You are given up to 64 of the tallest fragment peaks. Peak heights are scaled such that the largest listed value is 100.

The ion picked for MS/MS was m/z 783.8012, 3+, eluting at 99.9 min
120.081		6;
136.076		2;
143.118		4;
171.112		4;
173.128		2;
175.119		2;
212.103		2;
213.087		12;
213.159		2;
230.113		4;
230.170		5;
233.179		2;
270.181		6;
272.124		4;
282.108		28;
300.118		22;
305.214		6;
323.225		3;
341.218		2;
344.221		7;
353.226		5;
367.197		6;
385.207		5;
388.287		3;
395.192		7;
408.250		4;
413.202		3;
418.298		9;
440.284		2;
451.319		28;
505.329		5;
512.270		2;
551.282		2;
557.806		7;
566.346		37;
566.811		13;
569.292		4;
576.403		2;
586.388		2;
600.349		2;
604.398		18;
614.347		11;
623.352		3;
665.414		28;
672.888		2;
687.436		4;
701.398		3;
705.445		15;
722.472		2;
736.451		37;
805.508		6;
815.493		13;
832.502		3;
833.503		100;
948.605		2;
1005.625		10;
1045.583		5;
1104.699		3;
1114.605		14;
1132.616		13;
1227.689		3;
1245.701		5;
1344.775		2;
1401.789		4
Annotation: 143.12 GI-CO internal, 171.11 GI internal, 212.10 TQ-H2O internal, 213.09 PD internal, 213.16 IV internal, 230.11 TQ internal, 270.18 IVG internal, 282.11 PDS-H2O internal, 300.12 PDS internal, 305.21 tag ion, 341.22 GIVA internal, 385.21 VAVD internal, 413.20 PDSI internal, 418.30 b1, 451.32 y1, 505.33 b2, 512.27 PDSIV internal, 566.35 y2, 569.29 PDSIVG internal, 576.40 a3, 586.39 b3-H2O, 604.40 b3, 665.41 y3, 687.44 b4-H2O, 705.45 b4, 736.45 y4, 805.51 a5, 815.49 b5-H2O, 833.50 b5, 948.61 y6, 1005.63 y7, 1045.58 b7, 1104.70 y8, 1114.61 b8-H2O, 1132.62 b8, 1227.69 b9-H2O, 1245.70 b9, 1344.78 b10, 1401.79 b11
Candidate peptides:
- (tmtpro)-ISVTQPDSIVGIVAVDK(tmtpro) [confident, 99%]
Modifications: a TMTpro tag on the N-terminus and a TMTpro tag on K17
Theoretical neutral mass: 2348.3812 Da
Mass error: +0.2 ppm
Backbone bonds with an ion: 14 of 16
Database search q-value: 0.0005
From protein: CD109 antigen (CD109, Q6YHK3)
Position in protein: 578-594
Species: Homo sapiens
Residues whose order the peaks leave open: P6-D7, I12-V13

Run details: Sample species: Homo sapiens. The digest was prepared with trypsin. Which instrument and fragmentation? Orbitrap Exploris 480 and HCD.